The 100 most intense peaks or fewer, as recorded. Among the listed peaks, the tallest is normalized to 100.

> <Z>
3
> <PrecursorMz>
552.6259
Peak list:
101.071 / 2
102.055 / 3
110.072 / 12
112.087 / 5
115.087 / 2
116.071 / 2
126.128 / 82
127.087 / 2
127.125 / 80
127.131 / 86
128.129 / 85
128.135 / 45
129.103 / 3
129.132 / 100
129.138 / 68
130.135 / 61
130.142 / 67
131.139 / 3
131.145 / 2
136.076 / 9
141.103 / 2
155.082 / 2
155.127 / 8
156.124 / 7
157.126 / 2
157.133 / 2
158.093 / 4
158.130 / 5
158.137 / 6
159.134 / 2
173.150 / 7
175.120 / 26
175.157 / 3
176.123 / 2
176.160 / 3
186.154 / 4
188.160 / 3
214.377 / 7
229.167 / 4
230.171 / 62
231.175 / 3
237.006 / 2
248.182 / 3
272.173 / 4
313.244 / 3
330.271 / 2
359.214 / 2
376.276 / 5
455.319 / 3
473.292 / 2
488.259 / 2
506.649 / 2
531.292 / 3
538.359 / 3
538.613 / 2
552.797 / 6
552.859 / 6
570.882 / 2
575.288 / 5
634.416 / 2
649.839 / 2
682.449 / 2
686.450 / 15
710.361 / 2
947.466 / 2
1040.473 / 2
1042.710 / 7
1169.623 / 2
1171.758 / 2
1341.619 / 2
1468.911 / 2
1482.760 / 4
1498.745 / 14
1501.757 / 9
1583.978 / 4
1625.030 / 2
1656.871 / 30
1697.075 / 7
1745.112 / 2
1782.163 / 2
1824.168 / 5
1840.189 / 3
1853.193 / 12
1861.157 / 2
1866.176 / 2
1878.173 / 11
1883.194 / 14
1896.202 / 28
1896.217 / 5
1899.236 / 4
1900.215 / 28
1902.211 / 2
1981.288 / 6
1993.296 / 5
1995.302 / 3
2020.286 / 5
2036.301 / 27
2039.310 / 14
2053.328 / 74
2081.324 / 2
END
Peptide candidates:
#1 [+229.1629]-EESYSPSK[+229.1629]DR (prob. 90%)
PTMs: a TMT 6/10/11-plex tag on the N-terminus and a TMT 6/10/11-plex tag on K8; Mass error: -0.6 ppm; Share of listed intensity explained: 61%; Bond coverage: 4 of 9; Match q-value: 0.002; Protein: Remodeling and spacing factor 1 (RSF1, Q96T23); Residues: 469-478; Organism: Homo sapiens; Precursor neutral mass: 1654.856 Da; Order taken from the database: Y4-D9
Assignments:
- 129.132: tag reporter
- 127.131: tag reporter
- 128.129: tag reporter
- 126.128: tag reporter
- 127.125: tag reporter
- 129.138: tag reporter
- 130.142: tag reporter
- 230.171: whole tag
- 130.135: tag reporter
- 128.135: tag reporter
- 175.120: y1
- 136.076: immonium Y
- 112.087: immonium R-NH3
- 575.288: b3
- 158.093: y1-NH3
- 231.175: whole tag iso1
- 102.055: immonium E
- 131.139: tag reporter
- 488.259: b2
- 131.145: tag reporter
- 359.214: b1
- 176.123: y1 iso1

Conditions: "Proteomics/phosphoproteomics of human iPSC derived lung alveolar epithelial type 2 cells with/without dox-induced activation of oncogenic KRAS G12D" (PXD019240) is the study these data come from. Origin (species): Homo sapiens. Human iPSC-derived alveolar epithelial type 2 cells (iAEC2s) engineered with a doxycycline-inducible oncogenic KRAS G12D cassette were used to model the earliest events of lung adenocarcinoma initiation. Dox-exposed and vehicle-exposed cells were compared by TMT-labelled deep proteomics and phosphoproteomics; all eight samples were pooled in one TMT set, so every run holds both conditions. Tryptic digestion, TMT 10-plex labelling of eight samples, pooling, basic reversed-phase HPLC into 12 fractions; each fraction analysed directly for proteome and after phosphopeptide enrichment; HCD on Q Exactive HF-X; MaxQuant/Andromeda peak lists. Recorded for this sample: strain: iPSC line with NKX2-1 GFP and SFTPC tdTomato reporters; material: iPSC-derived alveolar epithelial type 2 cells; genotype: doxycycline-inducible KRAS G12D in AAVS1; extract: whole proteome; tmt mix: doxycycline vs vehicle. The digestion used trypsin. Tandem mass spectra were obtained on Q Exactive HF-X. The peak lists were processed by MaxQuant, which moves fragments of known charge to their 1+ m/z.